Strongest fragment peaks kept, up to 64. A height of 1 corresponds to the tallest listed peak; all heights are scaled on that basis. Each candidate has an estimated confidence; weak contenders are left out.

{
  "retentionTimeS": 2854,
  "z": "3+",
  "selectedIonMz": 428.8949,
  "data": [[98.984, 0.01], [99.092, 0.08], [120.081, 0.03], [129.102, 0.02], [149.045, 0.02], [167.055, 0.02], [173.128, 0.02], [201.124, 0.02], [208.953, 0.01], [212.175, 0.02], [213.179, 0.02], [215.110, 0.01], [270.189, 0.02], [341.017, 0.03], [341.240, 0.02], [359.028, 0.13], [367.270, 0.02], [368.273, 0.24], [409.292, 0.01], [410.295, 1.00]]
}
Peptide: LDQIHFINER
Match confidence: 0.60
Alternative assignments: none found
Neutral mass: 1283.663 Da
Matched peaks:
- imm. F, 120.081
- a2, 201.124

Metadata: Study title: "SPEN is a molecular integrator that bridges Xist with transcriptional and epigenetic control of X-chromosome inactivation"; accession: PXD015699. Sample species: Mus musculus. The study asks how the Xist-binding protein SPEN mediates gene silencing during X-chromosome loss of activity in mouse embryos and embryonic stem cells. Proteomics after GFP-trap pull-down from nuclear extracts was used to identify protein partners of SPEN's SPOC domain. Conditions of this sample: material: nuclear extract; extract: GFP-trap immunoprecipitate. Protein digestion was performed with trypsin. The mass spectrometer used was Q Exactive HF-X, with HCD as the fragmentation method.